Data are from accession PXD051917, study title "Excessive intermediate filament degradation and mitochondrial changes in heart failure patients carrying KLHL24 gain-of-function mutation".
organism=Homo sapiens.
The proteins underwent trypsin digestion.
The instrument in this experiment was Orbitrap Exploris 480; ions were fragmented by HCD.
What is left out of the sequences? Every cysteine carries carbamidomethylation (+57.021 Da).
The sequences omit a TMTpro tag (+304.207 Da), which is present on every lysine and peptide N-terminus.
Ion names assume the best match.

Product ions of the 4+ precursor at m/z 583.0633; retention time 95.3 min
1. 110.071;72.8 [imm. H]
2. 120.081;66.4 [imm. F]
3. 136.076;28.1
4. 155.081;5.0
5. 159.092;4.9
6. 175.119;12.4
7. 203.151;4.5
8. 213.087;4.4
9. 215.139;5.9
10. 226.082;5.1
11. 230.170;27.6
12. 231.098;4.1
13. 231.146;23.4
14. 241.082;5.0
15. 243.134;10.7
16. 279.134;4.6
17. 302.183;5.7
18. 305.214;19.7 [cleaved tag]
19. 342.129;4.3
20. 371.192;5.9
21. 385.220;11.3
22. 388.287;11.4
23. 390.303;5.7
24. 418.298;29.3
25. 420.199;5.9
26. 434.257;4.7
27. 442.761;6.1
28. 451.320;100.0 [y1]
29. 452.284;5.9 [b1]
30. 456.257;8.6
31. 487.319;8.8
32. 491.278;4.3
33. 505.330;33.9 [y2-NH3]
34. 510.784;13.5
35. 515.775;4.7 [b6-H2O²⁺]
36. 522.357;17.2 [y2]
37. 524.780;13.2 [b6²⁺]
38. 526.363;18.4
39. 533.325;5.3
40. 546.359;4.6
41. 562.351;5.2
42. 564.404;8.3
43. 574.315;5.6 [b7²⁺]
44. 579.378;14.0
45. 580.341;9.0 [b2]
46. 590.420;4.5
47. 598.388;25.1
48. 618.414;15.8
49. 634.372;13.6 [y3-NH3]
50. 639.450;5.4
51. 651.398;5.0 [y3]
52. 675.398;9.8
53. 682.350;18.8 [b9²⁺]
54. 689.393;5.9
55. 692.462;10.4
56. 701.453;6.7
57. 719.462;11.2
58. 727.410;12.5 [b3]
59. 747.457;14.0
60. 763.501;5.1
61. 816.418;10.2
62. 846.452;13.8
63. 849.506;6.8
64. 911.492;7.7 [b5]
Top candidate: FQFPSHVTDVSEEAK
Assignment confidence: 99%
Not ruled out: n/a
Modified residues: only the fixed ones; Calculated mass: 2328.2247 Da; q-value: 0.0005; Species: Homo sapiens; Precursor neutral mass: 2328.224 Da